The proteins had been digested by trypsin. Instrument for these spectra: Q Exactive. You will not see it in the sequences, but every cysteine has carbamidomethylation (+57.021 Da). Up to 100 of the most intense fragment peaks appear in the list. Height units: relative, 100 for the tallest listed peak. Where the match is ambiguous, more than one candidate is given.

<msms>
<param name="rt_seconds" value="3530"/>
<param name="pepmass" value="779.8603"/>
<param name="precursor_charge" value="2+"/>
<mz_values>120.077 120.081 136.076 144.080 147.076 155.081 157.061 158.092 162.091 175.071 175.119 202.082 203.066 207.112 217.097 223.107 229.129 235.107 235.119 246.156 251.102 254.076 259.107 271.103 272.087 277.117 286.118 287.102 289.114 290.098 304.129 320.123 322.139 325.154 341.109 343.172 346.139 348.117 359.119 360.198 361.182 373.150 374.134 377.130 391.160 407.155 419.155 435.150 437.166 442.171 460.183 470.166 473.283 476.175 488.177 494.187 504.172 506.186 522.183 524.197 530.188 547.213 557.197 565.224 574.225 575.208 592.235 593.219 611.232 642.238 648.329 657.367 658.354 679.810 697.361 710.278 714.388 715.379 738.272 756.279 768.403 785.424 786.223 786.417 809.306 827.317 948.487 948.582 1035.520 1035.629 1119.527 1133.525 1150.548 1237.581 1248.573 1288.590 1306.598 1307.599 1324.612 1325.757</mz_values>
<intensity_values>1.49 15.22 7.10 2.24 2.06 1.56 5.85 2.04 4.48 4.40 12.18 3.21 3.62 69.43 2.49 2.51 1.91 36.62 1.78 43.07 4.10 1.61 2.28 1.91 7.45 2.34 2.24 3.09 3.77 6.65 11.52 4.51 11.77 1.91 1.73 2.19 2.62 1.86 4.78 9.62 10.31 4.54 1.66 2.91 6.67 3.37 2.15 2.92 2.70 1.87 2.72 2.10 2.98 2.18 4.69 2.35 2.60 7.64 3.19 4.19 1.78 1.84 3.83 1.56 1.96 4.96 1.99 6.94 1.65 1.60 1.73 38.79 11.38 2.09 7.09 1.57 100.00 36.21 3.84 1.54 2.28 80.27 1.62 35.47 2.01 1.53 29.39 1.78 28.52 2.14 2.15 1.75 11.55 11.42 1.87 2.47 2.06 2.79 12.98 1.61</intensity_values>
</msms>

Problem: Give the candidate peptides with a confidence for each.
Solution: SFSSN(deam)SYAGPSINAR (prob. 0.99)

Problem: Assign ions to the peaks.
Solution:
120.081 → immonium F
136.076 → immonium Y
147.076 → int SS-CO
155.081 → int GP
157.061 → int SS-H2O
158.092 → y1-NH3
175.071 → int SS
175.119 → y1
203.066 → int SN(deam)
207.112 → a2
217.097 → b2-H2O
223.107 → int SY-CO
229.129 → y2-NH3
235.107 → b2
246.156 → y2
251.102 → int SY
272.087 → int SSN(deam)-H2O
290.098 → int SSN(deam)
304.129 → b3-H2O
322.139 → b3
343.172 → y3-NH3
360.198 → y3
377.130 → int SSN(deam)S
391.160 → b4-H2O
437.166 → int FSSN(deam)
473.283 → y4
506.186 → b5-H2O
524.197 → b5
593.219 → b6-H2O
611.232 → b6
657.367 → y6
697.361 → y7-NH3
714.388 → y7
756.279 → b7-H2O
768.403 → y8-NH3
785.424 → y8
827.317 → b8-H2O
948.487 → y9
1035.520 → y10
1133.525 → y11-NH3
1150.548 → y11
1237.581 → y12
1306.598 → y13-H2O
1307.599 → y13-H2O M+1
1324.612 → y13

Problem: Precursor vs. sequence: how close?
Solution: The theoretical m/z is 779.8603, which gives an error of +0.1 ppm.

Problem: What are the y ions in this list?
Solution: y1, y2, y3, y4, y6, y7, y8, y9, y10, y11, y12 and y13.